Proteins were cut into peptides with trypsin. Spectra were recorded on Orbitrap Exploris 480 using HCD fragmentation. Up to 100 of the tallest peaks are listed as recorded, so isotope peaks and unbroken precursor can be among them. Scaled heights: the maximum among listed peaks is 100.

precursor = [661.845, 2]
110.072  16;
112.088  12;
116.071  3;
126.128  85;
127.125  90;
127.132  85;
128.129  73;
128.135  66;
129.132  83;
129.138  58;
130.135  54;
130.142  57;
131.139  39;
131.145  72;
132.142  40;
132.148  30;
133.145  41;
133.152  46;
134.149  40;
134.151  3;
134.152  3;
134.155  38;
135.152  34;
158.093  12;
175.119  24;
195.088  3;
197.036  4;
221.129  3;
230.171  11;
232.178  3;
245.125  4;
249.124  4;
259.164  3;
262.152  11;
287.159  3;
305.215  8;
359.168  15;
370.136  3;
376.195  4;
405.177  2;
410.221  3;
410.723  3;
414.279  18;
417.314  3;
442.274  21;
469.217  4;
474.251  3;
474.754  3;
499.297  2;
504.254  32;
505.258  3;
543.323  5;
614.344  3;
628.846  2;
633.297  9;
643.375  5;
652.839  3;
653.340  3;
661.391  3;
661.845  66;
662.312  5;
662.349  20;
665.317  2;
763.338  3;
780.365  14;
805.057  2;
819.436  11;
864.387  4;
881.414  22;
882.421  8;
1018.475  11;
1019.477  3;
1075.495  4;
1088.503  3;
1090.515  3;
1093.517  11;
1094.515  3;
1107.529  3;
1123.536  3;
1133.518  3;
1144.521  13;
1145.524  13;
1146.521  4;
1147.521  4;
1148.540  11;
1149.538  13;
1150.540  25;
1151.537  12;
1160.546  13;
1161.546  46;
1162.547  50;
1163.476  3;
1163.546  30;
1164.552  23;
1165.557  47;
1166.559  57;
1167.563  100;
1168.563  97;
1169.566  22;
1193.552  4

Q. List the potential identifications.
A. (tmtpro)-HTFEQNSR (high)

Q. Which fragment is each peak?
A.
ion	m/z
H immonium	110.072
R-NH3 immonium	112.088
reporter	126.128
reporter	127.125
reporter	127.132
reporter	128.129
reporter	128.135
reporter	129.132
reporter	129.138
reporter	130.135
reporter	130.142
reporter	131.139
reporter	131.145
reporter	132.142
reporter	132.148
reporter	133.145
reporter	133.152
reporter	134.149
reporter	134.151
reporter	134.152
reporter	134.155
reporter	135.152
y1-NH3	158.093
y1	175.119
y2-NH3	245.125
y2	262.152
intact tag	305.215
y3-NH3	359.168
y3	376.195
int FEQ	405.177
b4^2	410.221
b4^2 13C	410.723
a1	414.279
b1	442.274
b5^2	474.251
b5^2 13C	474.754
y4	504.254
y4 13C	505.258
b2	543.323
y5	633.297
p-H2O^2	652.839
p-H2O^2 13C	653.340
p^2	661.845
p^2 13C	662.349
y6-NH3	763.338
y6	780.365
b4	819.436
y7-NH3	864.387
y7	881.414
y7 13C	882.421

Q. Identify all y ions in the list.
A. y1, y2, y3, y4, y5, y6 and y7.